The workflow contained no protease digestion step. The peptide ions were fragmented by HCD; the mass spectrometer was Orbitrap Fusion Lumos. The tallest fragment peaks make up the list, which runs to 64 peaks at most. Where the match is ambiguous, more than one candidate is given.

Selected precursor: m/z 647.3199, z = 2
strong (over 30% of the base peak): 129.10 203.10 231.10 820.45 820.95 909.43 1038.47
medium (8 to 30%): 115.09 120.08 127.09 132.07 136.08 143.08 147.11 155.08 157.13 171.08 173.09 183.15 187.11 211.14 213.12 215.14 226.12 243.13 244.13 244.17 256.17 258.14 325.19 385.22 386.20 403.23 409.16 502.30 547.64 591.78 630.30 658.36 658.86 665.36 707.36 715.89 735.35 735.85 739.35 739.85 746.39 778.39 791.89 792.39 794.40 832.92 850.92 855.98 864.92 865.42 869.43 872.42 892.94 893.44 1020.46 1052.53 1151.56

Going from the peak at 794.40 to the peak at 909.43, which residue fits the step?
It works out to 115.03, which fits aspartate (D) (residue mass 115.03).

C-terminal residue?
K (lysine).

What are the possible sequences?
  AAIEDEYVQQK (0.99)

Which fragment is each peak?
m/z 147.11: y1
m/z 403.23: y3
m/z 502.30: y4
m/z 665.36: y5
m/z 794.40: y6
m/z 909.43: y7
m/z 1038.47: y8
m/z 1151.56: y9
m/z 143.08: b2
m/z 256.17: b3
m/z 129.10: y1-H2O
m/z 258.14: y2-NH3
m/z 385.22: y3-H2O
m/z 386.20: y3-NH3
m/z 1020.46: y8-H2O
m/z 115.09: a2
m/z 136.08: imm Y